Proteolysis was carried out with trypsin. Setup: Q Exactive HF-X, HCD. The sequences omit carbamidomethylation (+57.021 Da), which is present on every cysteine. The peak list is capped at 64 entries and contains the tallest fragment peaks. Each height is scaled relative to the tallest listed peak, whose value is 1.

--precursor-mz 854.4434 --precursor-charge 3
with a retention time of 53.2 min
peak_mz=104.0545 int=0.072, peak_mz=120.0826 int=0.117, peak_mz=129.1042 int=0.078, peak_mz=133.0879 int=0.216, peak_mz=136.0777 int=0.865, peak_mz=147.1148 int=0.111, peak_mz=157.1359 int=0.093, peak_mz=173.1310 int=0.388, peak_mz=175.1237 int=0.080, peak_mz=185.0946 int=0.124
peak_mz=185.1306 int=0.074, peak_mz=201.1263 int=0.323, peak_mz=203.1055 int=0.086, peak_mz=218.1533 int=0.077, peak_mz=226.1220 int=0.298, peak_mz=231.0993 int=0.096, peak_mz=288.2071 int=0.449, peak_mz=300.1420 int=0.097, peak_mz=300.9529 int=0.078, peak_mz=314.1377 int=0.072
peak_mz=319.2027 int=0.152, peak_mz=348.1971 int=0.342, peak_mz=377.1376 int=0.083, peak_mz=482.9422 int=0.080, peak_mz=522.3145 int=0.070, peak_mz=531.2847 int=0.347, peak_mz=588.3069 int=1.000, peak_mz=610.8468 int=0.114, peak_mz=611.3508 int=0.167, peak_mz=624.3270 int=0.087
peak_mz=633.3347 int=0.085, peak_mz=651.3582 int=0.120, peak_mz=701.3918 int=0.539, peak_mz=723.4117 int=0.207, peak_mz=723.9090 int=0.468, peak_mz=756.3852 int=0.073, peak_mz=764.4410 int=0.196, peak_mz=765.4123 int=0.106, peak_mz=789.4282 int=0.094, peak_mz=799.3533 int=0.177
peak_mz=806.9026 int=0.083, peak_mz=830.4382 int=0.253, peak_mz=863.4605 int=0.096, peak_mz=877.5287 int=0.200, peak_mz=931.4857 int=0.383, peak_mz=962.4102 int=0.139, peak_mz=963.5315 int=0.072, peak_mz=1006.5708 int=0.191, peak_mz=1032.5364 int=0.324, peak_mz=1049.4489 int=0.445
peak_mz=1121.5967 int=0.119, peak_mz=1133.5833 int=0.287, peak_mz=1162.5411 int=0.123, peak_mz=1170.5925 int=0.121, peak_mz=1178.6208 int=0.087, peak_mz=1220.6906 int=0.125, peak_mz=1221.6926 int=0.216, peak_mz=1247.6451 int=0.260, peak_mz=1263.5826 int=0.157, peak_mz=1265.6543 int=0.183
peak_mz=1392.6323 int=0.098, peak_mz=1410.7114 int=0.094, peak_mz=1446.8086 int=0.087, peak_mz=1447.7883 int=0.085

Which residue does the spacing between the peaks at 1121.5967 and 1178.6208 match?
Difference 57.0241, in line with glycine (G) (residue mass 57.0215).

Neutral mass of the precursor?
The neutral mass is 2560.308 Da, from (m/z − 1.00728) × 3.

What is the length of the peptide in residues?
Its length is 24 residues.

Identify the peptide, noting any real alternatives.
ALTVHELLEDGSYTTTEIGPDTAK
Confidence: 0.99

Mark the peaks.
129.10 y_1-H2O
136.08 imm. Y
147.11 y_1
157.14 a_2
185.09 int. TT-H2O
185.13 b_2
201.13 y_2-NH3
203.11 int. TT
218.15 y_2
231.10 int. TE
314.14 int. PDT
319.20 y_3
522.31 b_5
531.28 y_5
588.31 y_6
624.33 b_12-H2O²⁺
633.33 b_12²⁺
651.36 b_6
701.39 y_7
756.39 b_14-H2O²⁺
764.44 b_7
806.90 b_15-H2O²⁺
830.44 y_8
877.53 b_8
931.49 y_9
1006.57 b_9
1032.54 y_10
1121.60 b_10
1133.58 y_11
1178.62 b_11
1247.65 b_12-H2O
1265.65 b_12
1410.71 b_13-H2O

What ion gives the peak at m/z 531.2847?
The annotation at m/z 531.2847 is y_5, which stands for the last 5 residues (PDTAK), charge 1+.

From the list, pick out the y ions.
y1, y2, y3, y5, y6, y7, y8, y9, y10 and y11.

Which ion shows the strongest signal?
The peak at m/z 588.3069 is assigned to y_6, which represents the last 6 residues (GPDTAK), charge 1+.

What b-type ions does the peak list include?
b2, b5, b6, b7, b8, b9, b10, b11 and b12.